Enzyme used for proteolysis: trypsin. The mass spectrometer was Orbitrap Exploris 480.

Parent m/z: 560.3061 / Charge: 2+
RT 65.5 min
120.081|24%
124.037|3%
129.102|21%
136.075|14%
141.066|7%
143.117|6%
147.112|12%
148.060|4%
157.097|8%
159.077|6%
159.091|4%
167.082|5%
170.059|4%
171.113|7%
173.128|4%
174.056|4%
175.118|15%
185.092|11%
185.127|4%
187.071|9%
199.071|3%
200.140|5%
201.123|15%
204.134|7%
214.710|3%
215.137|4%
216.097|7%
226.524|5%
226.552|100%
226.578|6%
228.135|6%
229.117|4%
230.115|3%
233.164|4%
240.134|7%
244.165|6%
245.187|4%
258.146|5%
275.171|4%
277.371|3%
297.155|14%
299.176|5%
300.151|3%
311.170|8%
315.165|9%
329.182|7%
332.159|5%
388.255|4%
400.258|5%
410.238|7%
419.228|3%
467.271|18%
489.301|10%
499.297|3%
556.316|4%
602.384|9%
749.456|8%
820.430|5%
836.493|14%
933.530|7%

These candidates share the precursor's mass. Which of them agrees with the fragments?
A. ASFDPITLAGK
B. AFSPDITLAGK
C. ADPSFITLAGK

It is C, ADPSFITLAGK. How many b and y ions match? 7 for A, 6 for B and 11 for C.

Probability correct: 0.99
Ions assigned: 120.081 imm F, 129.102 y1-H2O, 147.112 y1, 159.077 a2, 187.071 b2, 204.134 y2, 258.146 y3-NH3, 275.171 y3, 332.159 int PSF, 388.255 y4, 410.238 y8-NH3++, 467.271 y9++, 489.301 y5, 602.384 y6, 749.456 y7, 836.493 y8, 933.530 y9